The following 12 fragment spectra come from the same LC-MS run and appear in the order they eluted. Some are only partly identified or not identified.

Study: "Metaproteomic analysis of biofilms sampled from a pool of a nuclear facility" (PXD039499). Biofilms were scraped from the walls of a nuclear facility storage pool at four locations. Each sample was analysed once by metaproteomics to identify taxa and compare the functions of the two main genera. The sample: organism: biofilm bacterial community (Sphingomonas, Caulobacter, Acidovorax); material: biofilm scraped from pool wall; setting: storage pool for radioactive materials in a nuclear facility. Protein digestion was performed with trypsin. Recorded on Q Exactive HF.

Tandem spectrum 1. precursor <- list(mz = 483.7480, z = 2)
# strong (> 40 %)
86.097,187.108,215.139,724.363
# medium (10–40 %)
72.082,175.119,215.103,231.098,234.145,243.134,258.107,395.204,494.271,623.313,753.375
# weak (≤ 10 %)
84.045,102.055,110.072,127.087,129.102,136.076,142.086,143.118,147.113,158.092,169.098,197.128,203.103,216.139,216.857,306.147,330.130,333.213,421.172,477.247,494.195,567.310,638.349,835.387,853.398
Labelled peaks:
175.119: y1 +R
395.204: y3 +GY
494.271: y4 +V
623.313: y5 +E
724.363: y6 +T
853.398: y7 +E
243.134: b2 +LE
158.092: y1-17
477.247: y4-17
835.387: y7-18
215.139: a2
203.103: internal ET-28
231.098: internal ET
72.082: Imm-V
84.045: Imm-E-18
86.097: Imm-L/I
102.055: Imm-E
136.076: Imm-Y
Putative IDs:
* LETEVGYR: 0.98
PTMs: none; Intensity explained: 60%
Apparently also in the isolation window: DVDAAYVSK/2 at m/z 484.24, with y1 147.113, b2 215.103, y2 234.145, b3 330.130, y3 333.213, y5 567.310, y6 638.349, y7 753.375

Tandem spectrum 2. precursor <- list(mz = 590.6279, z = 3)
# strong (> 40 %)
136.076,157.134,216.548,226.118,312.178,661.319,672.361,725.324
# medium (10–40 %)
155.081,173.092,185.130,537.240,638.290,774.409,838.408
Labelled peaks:
537.240: y4
638.290: y5 +T
725.324: y6 +S
838.408: y7 +L
173.092: b2 +AT
661.319: b8
774.409: y7-64
155.081: b2-18
226.118: b3-18
157.134: internal LA-28
185.130: internal LA
Putative IDs:
* ATAASTSASLALSTSM(ox)QR: 0.90
PTMs: oxidation on M16; Intensity explained: 66%

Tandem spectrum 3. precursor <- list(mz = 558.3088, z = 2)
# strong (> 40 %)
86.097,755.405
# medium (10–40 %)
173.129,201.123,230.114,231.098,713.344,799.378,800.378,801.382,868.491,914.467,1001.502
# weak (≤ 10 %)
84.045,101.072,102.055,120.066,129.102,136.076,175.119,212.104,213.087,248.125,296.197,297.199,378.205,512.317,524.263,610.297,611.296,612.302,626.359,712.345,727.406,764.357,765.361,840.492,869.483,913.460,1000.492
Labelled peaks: nothing assigned
Putative IDs: no reliable match

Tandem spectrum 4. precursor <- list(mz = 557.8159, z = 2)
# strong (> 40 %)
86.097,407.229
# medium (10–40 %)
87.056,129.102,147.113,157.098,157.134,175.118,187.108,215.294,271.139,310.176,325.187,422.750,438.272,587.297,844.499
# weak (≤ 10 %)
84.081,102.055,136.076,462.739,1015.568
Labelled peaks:
147.113: y1 +K
310.176: y2 +Y
407.229: y3 +P
844.499: y7
422.750: y7^2
1015.568: y9 +GN
157.098: b2 +VG
271.139: b3 +N
129.102: a2
325.187: internal PNL
438.272: internal PNLI
84.081: Imm-K-17
86.097: Imm-L/I
87.056: Imm-N
136.076: Imm-Y
Putative IDs:
* VGNPNLIPYK: 0.95
PTMs: none; Intensity explained: 80%

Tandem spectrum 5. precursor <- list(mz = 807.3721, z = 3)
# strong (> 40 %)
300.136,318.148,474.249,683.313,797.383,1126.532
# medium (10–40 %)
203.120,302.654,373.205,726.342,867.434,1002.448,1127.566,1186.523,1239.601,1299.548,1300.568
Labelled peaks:
373.205: y3 +PEK
474.249: y4 +T
726.342: y6 +HD
797.383: y7 +A
1126.532: y10 +ETV
1239.601: y11 +I
1002.448: y19^2
318.148: b3 +VSM
300.136: b3-18
Putative IDs:
* VSMVASTEGGM(ox)DIETVAHDTPEK: 0.90
PTMs: oxidation on M11; Intensity explained: 61%

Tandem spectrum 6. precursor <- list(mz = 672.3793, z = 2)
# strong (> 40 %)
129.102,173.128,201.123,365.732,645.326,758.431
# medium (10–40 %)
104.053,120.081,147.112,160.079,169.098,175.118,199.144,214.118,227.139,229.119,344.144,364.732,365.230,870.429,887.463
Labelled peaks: nothing assigned
Putative IDs: not identified

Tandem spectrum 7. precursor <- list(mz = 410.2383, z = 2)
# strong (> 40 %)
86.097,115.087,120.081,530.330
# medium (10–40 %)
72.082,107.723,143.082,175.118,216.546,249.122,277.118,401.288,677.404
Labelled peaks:
175.118: y1 +R
401.288: y3 +LI
530.330: y4 +E
677.404: y5 +F
143.082: b2 +AA
115.087: a2
249.122: internal FE-28
277.118: internal FE
86.097: Imm-L/I
120.081: Imm-F
Putative IDs:
* AAFELIR: 0.75

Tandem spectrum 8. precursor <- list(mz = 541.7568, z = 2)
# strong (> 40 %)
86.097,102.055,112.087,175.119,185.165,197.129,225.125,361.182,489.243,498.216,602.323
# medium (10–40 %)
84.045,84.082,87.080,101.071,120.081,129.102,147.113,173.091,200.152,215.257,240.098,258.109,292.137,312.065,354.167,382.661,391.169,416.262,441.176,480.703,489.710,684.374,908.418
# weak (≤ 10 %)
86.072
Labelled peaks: nothing assigned
Putative IDs: unknown

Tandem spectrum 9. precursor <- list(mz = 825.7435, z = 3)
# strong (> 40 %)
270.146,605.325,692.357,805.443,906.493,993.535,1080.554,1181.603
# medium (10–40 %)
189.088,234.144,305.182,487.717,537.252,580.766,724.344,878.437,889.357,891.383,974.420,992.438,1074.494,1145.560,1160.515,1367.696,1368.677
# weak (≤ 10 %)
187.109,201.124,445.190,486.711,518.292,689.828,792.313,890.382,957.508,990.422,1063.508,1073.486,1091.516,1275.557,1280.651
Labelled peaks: nothing assigned
Putative IDs: unknown
A peptide near this m/z would explain some peaks: M(ox)SGDLSSNVTVSVTSSTISSNVASK/3 at m/z 825.40, with y2 234.144, y3 305.182, y5 518.292, y6 605.325, y7 692.357, y8 805.443, y9 906.493, y11 1080.554, y12 1181.603, y14 1367.696

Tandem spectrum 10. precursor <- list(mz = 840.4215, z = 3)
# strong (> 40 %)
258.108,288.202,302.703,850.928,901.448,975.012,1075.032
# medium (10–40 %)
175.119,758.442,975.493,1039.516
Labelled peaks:
175.119: y1 +R
288.202: y2 +I
850.928: y15^2
901.448: y16^2 +T
1039.516: y18^2 +EF
1075.032: y19^2 +A
258.108: b3 +AGE
Putative IDs:
* AGEIAEFTGISSPYEAPERPEIR: 0.90
PTMs: none; Intensity explained: 74%

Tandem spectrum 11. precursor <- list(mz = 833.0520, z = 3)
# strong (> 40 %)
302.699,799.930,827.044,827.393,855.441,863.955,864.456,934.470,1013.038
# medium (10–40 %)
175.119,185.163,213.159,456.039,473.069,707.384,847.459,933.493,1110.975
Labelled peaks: nothing assigned
Putative IDs: unassigned

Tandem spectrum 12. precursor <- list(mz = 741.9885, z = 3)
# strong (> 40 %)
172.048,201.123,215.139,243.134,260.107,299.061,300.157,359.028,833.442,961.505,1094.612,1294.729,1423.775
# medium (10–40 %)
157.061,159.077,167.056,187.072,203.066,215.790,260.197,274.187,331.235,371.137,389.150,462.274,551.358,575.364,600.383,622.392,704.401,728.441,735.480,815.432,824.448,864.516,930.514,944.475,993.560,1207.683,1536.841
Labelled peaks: nothing assigned
Putative IDs: no peptide assigned
A peptide near this m/z would explain some peaks: ADLEMQIESLTEELAYLKK/3 at m/z 742.05, with b2 187.072, b3 300.157, y4 551.358, y5 622.392, y6 735.480, y7 864.516, y8 993.560, y9 1094.612, y11 1294.729, y12 1423.775